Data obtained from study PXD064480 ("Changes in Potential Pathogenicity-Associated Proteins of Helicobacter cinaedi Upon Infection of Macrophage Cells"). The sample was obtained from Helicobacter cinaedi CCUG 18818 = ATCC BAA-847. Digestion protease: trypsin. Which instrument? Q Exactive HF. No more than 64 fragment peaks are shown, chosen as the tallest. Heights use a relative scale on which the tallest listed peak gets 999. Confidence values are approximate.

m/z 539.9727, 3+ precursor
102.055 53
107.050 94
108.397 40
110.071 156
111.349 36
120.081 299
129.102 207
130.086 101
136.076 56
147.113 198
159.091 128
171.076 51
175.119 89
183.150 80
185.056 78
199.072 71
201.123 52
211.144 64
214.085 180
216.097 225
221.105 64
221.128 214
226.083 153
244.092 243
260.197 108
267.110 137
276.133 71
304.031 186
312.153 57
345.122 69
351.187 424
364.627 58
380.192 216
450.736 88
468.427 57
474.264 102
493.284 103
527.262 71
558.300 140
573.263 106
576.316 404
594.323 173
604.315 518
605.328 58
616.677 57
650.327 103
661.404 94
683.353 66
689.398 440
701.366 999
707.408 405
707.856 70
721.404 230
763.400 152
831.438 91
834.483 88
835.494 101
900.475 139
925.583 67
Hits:
1. EHLLTLPLPPSC(+57.02)LK (confidence 99%)
Matched intensity: 52% | Protein: Phosphoenolpyruvate synthase/pyruvate phosphate dikinase (HCBAA847_0400, A0AAI8QG70) | Location: 75-88 | Organism: Helicobacter cinaedi | Observed mass: 1616.896 Da | Order not fixed by the main ion series: E1-H2, L4-T5, P7-L8, P10-C12
Fragment ions: 102.055 a(1), 110.071 imm. H, 129.102 y(1)-H2O, 130.086 y(1)-NH3, 147.113 y(1), 183.150 int(LP-CO), 211.144 int(LP), 260.197 y(2), 267.110 b(2), 345.122 int(PSC(+57.02)), 351.187 y(6)^2+, 380.192 b(3), 576.316 b(5)-H2O, 594.323 b(5), 604.315 y(5), 683.353 y(6)-H2O, 689.398 b(6)-H2O, 701.366 y(6), 707.408 b(6)